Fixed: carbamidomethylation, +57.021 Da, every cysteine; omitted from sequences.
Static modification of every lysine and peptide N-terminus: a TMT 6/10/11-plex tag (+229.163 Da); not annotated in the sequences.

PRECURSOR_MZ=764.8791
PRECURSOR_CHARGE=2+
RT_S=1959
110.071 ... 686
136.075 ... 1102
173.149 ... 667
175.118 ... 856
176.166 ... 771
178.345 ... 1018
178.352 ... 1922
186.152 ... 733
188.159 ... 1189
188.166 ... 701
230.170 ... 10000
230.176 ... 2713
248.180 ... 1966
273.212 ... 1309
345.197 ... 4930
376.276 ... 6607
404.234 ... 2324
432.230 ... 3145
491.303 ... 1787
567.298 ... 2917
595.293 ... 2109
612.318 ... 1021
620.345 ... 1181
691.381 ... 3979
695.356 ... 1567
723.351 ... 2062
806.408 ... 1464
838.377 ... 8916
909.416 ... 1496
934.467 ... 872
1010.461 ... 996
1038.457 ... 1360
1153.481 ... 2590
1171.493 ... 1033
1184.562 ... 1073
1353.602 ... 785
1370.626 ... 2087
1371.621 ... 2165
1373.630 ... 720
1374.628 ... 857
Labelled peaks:
  376.28 y1 +K
  491.30 y2 +D
  620.35 y3 +E
  691.38 y4 +A
  806.41 y5 +D
  934.47 y6 +Q
  1184.56 y8 +SY
  345.20 b1 +N[Deamidated]
  432.23 b2 +S
  595.29 b3 +Y
  723.35 b4 +Q
  838.38 b5 +D
  909.42 b6 +A
  1038.46 b7 +E
  1153.48 b8 +D
  404.23 a2
  567.30 a3
  695.36 a4
  1010.46 a7
  136.08 Imm-Y
  230.17 intact tag
Matches:
- N[Deamidated]SYQDAEDK (0.99)
Modified residues: deamidation on N1
Bond coverage: 8 of 8
Protein's organism: Mus musculus
Order not shown by the fragments: none

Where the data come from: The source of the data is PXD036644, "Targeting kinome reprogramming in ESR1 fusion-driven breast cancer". Organisms in this study: Homo sapiens and Mus musculus. Sample details: material: patient-derived xenograft tumor; clinical group: ER-positive breast cancer; fraction: 04. The proteins were cleaved with trypsin. The peptide ions were fragmented by HCD; the mass spectrometer was LTQ Orbitrap.